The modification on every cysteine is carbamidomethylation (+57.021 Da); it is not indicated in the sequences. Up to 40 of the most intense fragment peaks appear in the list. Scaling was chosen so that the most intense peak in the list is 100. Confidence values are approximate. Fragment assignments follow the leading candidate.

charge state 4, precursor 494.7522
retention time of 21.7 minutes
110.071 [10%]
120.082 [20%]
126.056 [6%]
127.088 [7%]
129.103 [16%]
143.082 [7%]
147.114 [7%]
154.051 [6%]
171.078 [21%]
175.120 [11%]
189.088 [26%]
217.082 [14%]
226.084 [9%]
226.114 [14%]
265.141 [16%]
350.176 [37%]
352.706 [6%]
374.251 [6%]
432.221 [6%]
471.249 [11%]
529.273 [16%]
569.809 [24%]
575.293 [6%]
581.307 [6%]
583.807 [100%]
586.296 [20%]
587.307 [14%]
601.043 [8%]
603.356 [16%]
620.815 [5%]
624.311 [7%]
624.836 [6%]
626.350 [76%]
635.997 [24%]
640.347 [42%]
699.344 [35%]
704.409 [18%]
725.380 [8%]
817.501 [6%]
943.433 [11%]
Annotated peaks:
- y1 +R, 175.120
- y3 +KA, 374.251
- y5 +TQ, 603.356
- y6 +T, 704.409
- y6++, 352.706
- y7 +L, 817.501
- y15+++, 587.307
- b2 +SE, 217.082
- a2, 189.088
Top hit: SEENQRSVNDLTTQKAR (fairly confident, 90%)
Molecular formula: C78H134N28O32; Calculated monoisotopic mass: 1974.9719 Da; Precursor error: +3.9 ppm; Backbone bonds with an ion: 6 of 16; Species: Pogona vitticeps; Precursor neutral mass: 1974.980 Da

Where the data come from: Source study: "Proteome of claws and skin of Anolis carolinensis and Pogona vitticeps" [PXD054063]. Species in the dataset: Anolis carolinensis and Pogona vitticeps. Tissue lysed in urea/thiourea/CHAPSO/DTT at 70 °C, homogenized, reduced, alkylated, SP3 bead cleanup, trypsin/LysC digestion, SPE; nano-LC Ultimate 3000 with Orbitrap Exploris 480 and FAIMS. Conditions of this sample: material: back skin. Digest: trypsin. The instrument in this experiment was Orbitrap Exploris 480; ions were fragmented by HCD.